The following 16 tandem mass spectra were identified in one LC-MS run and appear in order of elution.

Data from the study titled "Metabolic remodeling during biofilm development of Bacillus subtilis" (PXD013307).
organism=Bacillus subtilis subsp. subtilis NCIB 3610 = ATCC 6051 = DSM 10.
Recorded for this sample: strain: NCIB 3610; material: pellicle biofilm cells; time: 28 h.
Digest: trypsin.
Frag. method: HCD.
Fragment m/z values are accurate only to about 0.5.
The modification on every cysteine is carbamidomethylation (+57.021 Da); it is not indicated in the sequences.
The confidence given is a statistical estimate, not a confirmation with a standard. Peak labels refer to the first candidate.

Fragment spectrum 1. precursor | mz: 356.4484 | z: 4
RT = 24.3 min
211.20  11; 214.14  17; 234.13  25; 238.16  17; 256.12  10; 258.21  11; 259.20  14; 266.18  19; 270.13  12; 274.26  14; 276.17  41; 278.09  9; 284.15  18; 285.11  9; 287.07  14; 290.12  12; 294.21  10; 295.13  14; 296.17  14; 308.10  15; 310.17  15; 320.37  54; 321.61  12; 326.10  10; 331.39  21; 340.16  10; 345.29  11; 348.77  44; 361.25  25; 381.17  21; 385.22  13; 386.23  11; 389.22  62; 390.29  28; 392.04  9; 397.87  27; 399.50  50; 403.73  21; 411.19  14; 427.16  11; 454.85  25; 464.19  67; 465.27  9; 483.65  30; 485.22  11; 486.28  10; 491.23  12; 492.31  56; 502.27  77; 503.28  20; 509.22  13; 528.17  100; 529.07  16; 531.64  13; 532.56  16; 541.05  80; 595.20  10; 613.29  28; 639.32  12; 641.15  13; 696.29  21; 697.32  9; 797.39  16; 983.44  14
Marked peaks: 541.05 y10^2+, 502.27 y4, 464.19 y8^2+, 389.22 y3, 492.31 y9^2+, 320.37 y5^2+, 399.50 y7^2+, 348.77 y6^2+, 276.17 y2, 696.29 y6, 503.28 y4 iso1, 797.39 y7, 983.44 y9, 639.32 y5, 326.10 b3-NH3, 697.32 y6 iso1
Call: DVKPGETGHLLTR [0.99]
Formula: C61H103N19O20
Species: Bacillus subtilis

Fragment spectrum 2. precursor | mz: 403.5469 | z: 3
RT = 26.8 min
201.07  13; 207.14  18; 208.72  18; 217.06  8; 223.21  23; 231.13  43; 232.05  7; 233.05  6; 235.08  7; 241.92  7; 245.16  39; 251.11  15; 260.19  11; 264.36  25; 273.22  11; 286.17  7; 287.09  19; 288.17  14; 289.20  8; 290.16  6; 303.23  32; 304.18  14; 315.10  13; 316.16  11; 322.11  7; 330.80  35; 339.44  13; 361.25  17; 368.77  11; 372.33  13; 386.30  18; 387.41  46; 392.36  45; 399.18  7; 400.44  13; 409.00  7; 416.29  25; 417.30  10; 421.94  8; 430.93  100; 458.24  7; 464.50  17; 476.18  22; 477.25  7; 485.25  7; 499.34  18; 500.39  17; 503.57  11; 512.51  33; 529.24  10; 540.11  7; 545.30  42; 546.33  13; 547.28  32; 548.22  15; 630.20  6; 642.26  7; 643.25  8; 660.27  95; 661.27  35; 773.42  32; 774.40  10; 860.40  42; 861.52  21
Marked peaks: 430.93 y7^2+, 660.27 y5, 387.41 y6^2+, 545.30 y4, 860.40 y7, 330.80 y5^2+, 661.27 y5 iso1, 512.51 y8^2+, 773.42 y6, 303.23 y2, 416.29 y3, 861.52 y7 iso1, 208.72 y3^2+, 546.33 y4 iso1, 273.22 y4^2+, 774.40 y6 iso1, 417.30 y3 iso1, 399.18 y3-NH3, 286.17 y2-NH3
Call: NAYSLDEIKR [0.99]
Formula: C52H85N15O18
Species: Bacillus subtilis

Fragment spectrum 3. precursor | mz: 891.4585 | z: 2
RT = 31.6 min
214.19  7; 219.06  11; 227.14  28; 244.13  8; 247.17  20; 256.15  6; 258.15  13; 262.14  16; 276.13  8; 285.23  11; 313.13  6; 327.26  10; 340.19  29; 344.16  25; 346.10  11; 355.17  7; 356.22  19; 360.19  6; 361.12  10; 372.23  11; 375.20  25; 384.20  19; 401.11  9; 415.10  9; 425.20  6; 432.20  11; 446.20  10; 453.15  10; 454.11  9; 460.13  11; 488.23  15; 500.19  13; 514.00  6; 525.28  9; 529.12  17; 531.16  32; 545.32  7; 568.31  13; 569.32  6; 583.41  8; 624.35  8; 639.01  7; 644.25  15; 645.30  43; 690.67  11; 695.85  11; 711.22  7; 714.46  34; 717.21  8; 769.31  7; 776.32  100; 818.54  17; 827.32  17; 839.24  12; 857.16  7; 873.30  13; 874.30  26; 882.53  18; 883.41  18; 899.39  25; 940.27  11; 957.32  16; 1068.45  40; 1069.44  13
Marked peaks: 1068.45 b8, 714.46 y6, 227.14 b2-H2O, 375.20 y3, 384.20 b3-NH3, 882.53 precursor-H2O^2+, 262.14 y2, 488.23 y4, 1069.44 b8 iso1, 839.24 b6, 940.27 b7, 401.11 b3, 244.13 y2-H2O, 583.41 b9^2+, 769.31 y12^2+, 711.22 b5
Call: EDRYFQTKPELLDK [0.99]
Formula: C80H124N20O26
Species: Bacillus subtilis

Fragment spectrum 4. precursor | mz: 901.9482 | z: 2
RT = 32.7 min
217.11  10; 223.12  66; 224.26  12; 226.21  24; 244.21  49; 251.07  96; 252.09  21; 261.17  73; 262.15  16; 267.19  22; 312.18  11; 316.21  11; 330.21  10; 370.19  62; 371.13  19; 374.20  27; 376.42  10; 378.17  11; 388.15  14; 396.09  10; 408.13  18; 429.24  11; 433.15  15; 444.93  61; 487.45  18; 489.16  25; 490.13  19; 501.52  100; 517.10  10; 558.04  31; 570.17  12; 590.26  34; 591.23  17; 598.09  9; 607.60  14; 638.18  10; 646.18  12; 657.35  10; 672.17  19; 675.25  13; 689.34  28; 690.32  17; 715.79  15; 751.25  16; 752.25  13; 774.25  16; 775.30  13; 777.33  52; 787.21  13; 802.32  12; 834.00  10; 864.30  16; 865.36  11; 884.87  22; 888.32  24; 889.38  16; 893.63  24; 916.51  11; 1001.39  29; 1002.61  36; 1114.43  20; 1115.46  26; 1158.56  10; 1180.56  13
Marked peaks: 888.32 a8, 774.25 y9, 751.25 b7-H2O, 433.15 y5, 675.25 y8, 916.51 b8, 312.18 b3-H2O, 330.21 b3, 376.42 y4, 657.35 y8-H2O or b12^2+, 598.09 b5
Call: ISEMHGNFIVNAGGASAK [0.90]
Formula: C77H123N23O25S
Species: Bacillus subtilis

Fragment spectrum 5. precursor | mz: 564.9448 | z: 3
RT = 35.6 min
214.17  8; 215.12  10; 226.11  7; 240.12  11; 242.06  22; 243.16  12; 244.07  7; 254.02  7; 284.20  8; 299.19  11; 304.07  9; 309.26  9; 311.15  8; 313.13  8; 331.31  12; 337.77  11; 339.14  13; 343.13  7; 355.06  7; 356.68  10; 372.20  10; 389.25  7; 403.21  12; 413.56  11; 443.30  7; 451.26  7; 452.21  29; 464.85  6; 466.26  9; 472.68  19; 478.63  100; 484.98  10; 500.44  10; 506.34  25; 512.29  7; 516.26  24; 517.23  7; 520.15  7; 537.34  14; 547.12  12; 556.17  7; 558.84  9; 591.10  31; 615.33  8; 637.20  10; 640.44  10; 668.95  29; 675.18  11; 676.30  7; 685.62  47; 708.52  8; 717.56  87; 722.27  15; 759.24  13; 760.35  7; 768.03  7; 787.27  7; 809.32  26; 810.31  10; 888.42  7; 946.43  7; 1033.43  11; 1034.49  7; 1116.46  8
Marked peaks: 478.63 y13^3+, 717.56 y13^2+, 591.10 y5 or y10^2+, 668.95 y12^2+, 809.32 y7, 242.06 b3-H2O, 722.27 y6, 339.14 b4-H2O or y9-H2O^3+, 331.31 y3, 1033.43 y9, 640.44 y11^2+, 810.31 y7 iso1, 558.84 precursor-H2O^3+, 313.13 y3-H2O, 946.43 y8, 512.29 y14^3+, 1034.49 y9 iso1, 768.03 y14^2+
Call: ASTPGVM(ox)SHSMIFGVR [0.99]
Formula: C72H117N21O22S2
Species: Bacillus subtilis

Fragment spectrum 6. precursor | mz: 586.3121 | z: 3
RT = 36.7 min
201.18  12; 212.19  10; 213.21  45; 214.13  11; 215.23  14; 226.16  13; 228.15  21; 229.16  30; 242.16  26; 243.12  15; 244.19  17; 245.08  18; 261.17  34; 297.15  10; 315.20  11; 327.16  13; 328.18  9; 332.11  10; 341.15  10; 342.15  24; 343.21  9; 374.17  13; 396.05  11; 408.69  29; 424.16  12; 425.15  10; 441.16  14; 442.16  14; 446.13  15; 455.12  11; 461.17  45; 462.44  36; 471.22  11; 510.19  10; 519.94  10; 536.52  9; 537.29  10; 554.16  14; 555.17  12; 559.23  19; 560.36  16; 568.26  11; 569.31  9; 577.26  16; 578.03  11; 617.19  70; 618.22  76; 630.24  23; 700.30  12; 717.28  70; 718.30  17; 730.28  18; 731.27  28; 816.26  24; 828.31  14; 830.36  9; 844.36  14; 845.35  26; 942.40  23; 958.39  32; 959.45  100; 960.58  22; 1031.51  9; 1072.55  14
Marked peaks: 717.28 y7, 242.16 b3, 630.24 y6, 559.23 y5, 718.30 y7 iso1, 446.13 y4, 341.15 b4, 332.11 y3, 1031.51 y10, 830.36 y8
Call: GLAVEANASNISALNGQK [0.90]
Formula: C73H125N23O27
Species: Bacillus subtilis

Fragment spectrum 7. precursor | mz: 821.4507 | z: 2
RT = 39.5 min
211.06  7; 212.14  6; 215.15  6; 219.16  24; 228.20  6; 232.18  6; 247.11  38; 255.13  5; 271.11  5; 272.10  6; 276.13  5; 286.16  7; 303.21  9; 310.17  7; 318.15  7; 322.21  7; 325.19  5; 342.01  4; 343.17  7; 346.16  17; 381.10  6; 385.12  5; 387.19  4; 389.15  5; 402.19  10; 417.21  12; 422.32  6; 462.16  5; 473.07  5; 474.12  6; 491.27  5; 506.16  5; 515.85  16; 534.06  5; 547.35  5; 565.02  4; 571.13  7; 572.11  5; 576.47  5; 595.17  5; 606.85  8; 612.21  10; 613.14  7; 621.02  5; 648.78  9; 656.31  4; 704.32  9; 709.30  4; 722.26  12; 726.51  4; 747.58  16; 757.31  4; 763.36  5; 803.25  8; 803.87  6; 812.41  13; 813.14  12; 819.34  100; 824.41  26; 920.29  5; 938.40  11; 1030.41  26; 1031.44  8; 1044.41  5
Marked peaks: 819.34 b7, 247.11 b2, 1030.41 b9, 219.16 a2, 346.16 b3, 515.85 b9^2+, 812.41 precursor-H2O^2+, 813.14 precursor-NH3^2+, 417.21 b4, 938.40 y9, 402.19 y4, 612.21 y6, 303.21 y3, 648.78 y12^2+, 704.32 b6, 1031.44 b9 iso1, 286.16 y3-NH3, 318.15 a3, 215.15 y2-NH3, 232.18 y2, 385.12 y4-NH3, 389.15 a4, 709.30 y7-NH3
Call: VFVAMRDPNPLVAGR [0.99]
Formula: C73H120N22O19S
Species: Bacillus subtilis

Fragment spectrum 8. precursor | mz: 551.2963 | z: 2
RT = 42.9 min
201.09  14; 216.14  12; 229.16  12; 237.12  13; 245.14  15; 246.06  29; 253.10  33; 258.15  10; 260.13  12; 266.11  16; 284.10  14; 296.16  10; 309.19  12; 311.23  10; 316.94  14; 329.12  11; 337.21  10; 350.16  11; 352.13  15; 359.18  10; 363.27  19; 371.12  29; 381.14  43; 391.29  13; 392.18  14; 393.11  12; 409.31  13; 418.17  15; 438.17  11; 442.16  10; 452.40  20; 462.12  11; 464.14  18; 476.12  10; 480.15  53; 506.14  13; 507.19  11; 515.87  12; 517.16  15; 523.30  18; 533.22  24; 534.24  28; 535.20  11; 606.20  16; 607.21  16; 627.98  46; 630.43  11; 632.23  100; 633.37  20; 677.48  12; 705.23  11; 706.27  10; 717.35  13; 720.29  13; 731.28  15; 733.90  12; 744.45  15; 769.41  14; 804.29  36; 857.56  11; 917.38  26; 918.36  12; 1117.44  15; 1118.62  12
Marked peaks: 632.23 y6, 371.12 b3, 917.38 y8, 633.37 y6 iso1, 464.14 y4, 731.28 y7, 918.36 y8 iso1, 442.16 a4
Call: SPWVPAAAFR [0.99]
Formula: C53H76N14O12
Species: Bacillus subtilis

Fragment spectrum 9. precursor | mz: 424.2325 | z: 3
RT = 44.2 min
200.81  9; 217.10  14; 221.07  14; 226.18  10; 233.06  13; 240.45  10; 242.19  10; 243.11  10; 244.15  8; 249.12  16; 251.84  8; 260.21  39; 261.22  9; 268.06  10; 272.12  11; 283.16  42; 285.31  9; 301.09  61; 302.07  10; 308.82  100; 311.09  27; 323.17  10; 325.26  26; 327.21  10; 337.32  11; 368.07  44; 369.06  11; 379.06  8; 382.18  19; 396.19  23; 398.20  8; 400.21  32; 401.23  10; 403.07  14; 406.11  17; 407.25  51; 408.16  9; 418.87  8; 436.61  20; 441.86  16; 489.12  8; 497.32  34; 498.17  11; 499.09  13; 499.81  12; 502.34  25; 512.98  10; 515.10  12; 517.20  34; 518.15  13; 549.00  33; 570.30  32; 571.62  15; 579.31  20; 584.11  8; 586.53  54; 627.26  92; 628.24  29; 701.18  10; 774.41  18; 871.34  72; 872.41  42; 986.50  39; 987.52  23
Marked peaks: 627.26 y5, 871.34 y7, 586.53 y10^2+, 407.25 y3, 872.41 y7 iso1, 260.21 y2, 986.50 y8, 497.32 b5, 400.21 b4, 570.30 y4, 628.24 y5 iso1, 987.52 y8 iso1, 382.18 b4-H2O, 774.41 y6, 249.12 b5^2+, 498.17 b5 iso1, 323.17 b6^2+, 242.19 y2-H2O, 401.23 b4 iso1, 408.16 y3 iso1, 200.81 b4^2+
Call: VGKDPFGYFLK [0.99]
Formula: C63H91N13O15
Species: Bacillus subtilis

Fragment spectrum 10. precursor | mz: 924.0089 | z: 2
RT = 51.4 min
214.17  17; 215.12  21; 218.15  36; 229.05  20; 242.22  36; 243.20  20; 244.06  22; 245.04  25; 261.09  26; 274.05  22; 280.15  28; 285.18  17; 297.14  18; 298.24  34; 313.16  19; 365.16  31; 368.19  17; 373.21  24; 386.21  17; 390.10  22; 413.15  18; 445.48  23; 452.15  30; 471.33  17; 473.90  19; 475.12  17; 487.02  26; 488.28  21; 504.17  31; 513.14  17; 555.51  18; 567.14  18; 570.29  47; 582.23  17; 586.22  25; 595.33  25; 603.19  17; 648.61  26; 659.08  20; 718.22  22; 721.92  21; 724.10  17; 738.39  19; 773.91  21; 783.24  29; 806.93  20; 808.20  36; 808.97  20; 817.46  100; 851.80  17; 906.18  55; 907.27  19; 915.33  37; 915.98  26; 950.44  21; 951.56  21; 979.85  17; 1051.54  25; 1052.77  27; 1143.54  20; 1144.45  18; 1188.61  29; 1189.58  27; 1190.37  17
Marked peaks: 915.33 precursor-H2O^2+, 218.15 y2, 365.16 y3, 452.15 y4, 1188.61 y11, 1189.58 y11 iso1, 1051.54 y10, 215.12 b2, 950.44 y9, 738.39 y7
Call: LTPSLFHTIVNTASFAK [0.99]
Formula: C86H135N21O24
Species: Bacillus subtilis

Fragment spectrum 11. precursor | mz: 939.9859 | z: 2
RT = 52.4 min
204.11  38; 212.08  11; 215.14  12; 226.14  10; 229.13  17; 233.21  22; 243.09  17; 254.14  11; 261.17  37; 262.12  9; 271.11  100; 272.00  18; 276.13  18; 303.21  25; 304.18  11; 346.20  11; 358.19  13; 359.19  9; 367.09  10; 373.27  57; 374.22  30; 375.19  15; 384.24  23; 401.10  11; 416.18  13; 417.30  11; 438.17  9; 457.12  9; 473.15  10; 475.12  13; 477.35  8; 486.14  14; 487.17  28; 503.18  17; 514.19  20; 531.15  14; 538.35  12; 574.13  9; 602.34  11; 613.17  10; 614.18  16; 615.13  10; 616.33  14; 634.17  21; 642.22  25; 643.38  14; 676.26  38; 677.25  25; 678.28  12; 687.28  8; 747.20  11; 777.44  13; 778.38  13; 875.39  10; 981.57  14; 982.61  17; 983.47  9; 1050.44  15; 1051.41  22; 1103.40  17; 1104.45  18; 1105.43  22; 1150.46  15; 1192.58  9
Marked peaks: 271.11 b3, 373.27 y3, 487.17 y4, 384.24 b4, 1105.43 y9, 634.17 y5, 514.19 b5-NH3, 276.13 y2, 243.09 a3, 503.18 a5 or y8^2+, 616.33 y5-H2O or y11-H2O^2+, 531.15 b5, 602.34 a6, 254.14 b3-NH3, 747.20 y6, 613.17 b6-NH3, 875.39 y7 or b9, 367.09 b4-NH3, 1192.58 y10, 687.28 b7
Call: NGVLFVGSTEQIFNPEK [0.99]
Formula: C85H131N21O27
Species: Bacillus subtilis

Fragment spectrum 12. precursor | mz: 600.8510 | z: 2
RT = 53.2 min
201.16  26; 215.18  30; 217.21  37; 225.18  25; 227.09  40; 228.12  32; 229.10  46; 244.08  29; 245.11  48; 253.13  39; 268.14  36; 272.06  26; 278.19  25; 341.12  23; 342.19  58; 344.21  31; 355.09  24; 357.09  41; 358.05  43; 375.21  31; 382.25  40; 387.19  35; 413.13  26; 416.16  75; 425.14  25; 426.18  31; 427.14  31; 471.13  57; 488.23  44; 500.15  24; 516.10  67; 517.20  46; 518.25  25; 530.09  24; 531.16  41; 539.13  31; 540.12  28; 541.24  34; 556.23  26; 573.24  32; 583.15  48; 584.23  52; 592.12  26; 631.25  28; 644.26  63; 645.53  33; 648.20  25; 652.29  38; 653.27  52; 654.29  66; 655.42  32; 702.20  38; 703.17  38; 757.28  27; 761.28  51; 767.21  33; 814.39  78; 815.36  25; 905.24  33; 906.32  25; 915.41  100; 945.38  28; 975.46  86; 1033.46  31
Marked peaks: 915.41 y9, 814.39 y8, 416.16 y4, 644.26 y6, 531.16 y5, 652.29 b7-H2O, 387.19 b4, 426.18 b5-H2O, 757.28 y7, 556.23 y11-H2O^2+, 815.36 y8 iso1, 341.12 y3-H2O
Call: ATITGLLDGLAR [0.99]
Formula: C52H93N15O17
Species: Bacillus subtilis

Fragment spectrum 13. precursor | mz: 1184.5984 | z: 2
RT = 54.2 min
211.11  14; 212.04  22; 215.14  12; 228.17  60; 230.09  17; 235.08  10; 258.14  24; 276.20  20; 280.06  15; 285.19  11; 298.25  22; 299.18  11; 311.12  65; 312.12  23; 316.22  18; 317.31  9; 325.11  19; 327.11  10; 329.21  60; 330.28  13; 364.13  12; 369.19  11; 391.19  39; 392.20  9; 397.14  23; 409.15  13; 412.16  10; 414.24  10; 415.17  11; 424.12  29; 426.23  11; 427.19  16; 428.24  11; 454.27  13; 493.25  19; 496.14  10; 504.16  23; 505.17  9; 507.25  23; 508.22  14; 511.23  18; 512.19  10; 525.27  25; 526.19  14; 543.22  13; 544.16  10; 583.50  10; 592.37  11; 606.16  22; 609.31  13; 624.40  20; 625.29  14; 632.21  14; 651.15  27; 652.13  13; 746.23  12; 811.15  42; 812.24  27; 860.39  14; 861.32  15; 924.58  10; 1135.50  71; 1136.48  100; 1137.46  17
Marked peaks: 1135.50 y9, 311.12 b3-H2O, 329.21 b3, 228.17 b2, 811.15 y6, 391.19 y3, 424.12 b4-H2O, 812.24 y6 iso1, 651.15 y5, 525.27 b5-H2O, 258.14 y2-H2O, 504.16 y4, 276.20 y2, 624.40 b6-H2O, 211.11 b2-NH3, 652.13 y5 iso1, 543.22 b5, 414.24 a4, 924.58 y7, 392.20 y3 iso1, 505.17 y4 iso1
Call: VQTITVGTGTQFPNICFIDEK [0.99]
Formula: C105H166N26O34S
Species: Bacillus subtilis

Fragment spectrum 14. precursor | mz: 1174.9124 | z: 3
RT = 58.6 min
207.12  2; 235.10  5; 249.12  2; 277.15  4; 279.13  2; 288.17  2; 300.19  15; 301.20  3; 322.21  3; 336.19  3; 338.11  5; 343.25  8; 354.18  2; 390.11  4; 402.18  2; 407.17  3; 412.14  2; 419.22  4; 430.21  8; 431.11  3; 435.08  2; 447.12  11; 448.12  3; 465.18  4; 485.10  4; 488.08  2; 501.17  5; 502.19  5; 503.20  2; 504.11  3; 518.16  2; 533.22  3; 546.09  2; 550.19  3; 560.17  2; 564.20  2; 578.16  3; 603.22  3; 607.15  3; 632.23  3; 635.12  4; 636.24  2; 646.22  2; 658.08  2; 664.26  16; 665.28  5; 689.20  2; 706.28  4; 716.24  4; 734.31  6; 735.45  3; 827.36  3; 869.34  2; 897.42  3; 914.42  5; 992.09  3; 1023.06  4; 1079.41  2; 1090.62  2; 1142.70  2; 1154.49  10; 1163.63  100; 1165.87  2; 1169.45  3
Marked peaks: 664.26 y6, 300.19 b3, 447.12 b4, 1154.49 y21-NH3^2+ or y21-H2O^2+, 430.21 y4, 343.25 y3, 734.31 b7, 665.28 y6 iso1, 914.42 y8, 716.24 b7-H2O, 635.12 b6, 448.12 b4 iso1, 431.11 y4 iso1, 827.36 y7, 578.16 b5, 735.45 b7 iso1, 636.24 b6 iso1
Call: GLEFMGVYWDPALNNVRGEEAFISYPHSPVK [0.90]
Formula: C163H236N40O46S
Species: Bacillus subtilis

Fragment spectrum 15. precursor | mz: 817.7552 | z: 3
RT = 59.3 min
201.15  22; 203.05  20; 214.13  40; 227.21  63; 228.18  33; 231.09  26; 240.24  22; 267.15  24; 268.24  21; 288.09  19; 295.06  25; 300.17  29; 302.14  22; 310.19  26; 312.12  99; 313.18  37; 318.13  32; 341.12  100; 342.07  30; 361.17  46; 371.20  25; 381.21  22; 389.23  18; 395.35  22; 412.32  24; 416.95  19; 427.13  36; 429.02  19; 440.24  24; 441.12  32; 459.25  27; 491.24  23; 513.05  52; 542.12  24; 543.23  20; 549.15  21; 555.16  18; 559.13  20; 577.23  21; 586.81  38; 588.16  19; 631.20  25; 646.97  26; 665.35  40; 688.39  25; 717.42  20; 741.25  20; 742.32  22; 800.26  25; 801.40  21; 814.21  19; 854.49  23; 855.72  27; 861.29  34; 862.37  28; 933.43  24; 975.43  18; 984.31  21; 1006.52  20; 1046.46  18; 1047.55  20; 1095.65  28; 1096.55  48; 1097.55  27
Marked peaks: 341.12 b3, 227.21 b2, 665.35 y11^2+, 441.12 y4-H2O, 459.25 y4, 440.24 b4, 933.43 y16^2+, 717.42 y6 or b13^2+, 1006.52 y17^2+, 588.16 y5
Call: LLNVFFSTEAPVDDWEEIAKK [0.90]
Formula: C114H171N25O35
Species: Bacillus subtilis

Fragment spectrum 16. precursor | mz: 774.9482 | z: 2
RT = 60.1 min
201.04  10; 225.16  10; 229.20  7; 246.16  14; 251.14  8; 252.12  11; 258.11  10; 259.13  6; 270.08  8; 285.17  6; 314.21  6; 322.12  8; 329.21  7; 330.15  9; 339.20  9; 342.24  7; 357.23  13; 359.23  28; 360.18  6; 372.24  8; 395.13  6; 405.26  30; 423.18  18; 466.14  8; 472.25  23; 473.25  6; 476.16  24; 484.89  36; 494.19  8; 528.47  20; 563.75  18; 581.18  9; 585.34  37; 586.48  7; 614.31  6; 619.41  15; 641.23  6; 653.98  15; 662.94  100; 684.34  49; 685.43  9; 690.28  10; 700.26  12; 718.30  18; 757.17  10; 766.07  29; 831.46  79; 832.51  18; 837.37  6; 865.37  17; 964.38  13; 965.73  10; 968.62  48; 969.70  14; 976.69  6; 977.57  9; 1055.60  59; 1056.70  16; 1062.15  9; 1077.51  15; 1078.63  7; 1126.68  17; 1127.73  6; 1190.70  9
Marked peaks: 662.94 y12^2+, 831.46 y7, 1055.60 y9, 684.34 y6, 968.62 y8, 585.34 y5, 484.89 y8^2+, 405.26 b4-H2O, 766.07 precursor-H2O^2+, 359.23 y3, 476.16 b5-H2O, 472.25 y4, 528.47 y9^2+, 718.30 b7, 832.51 y7 iso1, 563.75 y10^2+, 423.18 b4, 1126.68 y10, 865.37 b8, 1056.70 y9 iso1, 653.98 y12-H2O^2+, 1077.51 b10, 246.16 y2, 969.70 y8 iso1, 964.38 b9, 700.26 b7-H2O, 690.28 a7, 225.16 b2, 685.43 y6 iso1, 1190.70 b11, 581.18 b6, 494.19 b5, 466.14 a5, 322.12 b3, 586.48 y5 iso1, 342.24 y3-NH3, 1078.63 b10 iso1, 229.20 y2-NH3, 837.37 a8, 614.31 y11^2+, 360.18 y3 iso1, 1127.73 y10 iso1, 395.13 a4, 473.25 y4 iso1
Call: (pyro)-QLPTASHFVLILAR [0.99]
Formula: C73H117N19O18
Species: Bacillus subtilis